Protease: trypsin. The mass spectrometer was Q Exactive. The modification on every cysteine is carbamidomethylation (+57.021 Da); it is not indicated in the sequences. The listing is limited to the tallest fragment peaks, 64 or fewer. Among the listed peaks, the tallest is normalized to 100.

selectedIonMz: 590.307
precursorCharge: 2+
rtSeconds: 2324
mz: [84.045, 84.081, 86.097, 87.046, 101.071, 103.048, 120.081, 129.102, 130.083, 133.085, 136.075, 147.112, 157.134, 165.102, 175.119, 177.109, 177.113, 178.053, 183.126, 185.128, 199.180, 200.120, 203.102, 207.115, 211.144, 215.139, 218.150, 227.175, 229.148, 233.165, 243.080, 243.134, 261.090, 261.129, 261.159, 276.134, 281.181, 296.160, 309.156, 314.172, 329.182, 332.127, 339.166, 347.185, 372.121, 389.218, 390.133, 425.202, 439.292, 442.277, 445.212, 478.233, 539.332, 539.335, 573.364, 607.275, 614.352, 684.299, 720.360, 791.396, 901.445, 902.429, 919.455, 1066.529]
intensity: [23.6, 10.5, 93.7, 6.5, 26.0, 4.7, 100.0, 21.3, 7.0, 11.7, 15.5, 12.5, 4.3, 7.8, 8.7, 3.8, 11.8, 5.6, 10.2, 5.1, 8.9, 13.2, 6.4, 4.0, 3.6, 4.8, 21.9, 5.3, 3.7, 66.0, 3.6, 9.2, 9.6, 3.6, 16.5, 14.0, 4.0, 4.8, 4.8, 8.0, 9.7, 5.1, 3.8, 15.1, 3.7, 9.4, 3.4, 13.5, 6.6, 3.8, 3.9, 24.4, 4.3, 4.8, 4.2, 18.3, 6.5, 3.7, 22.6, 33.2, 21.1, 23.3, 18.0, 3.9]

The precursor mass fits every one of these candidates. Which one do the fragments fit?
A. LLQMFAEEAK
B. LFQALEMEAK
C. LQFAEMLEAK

B, that is, LFQALEMEAK.

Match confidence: very high, 99%
Fragment matches: 120.081 Imm-F, 86.097 Imm-L/I, 233.165 a2, 791.396 y7, 101.071 Imm-Q, 478.233 y4, 84.045 Imm-E-H2O, 902.429 y8-NH3, 720.360 y6, 218.150 y2, 129.102 y1-H2O, 901.445 y8-H2O, 607.275 y5, 919.455 y8, 261.159 b2, 276.134 int(FQ), 147.112 y1, 84.081 Imm-K-NH3, 329.182 y3-H2O, 261.090 int(EM), 389.218 b3, 243.134 int(LE), 314.172 int(ALE), 185.128 int(AL), 332.127 int(MEA), 296.160 int(ALE-H2O), 215.139 int(LE-CO), 157.134 int(AL-CO), 1066.529 y9, 445.212 int(ALEM), 372.121 int(EME-H2O), 243.080 int(EM-H2O), 390.133 int(EME)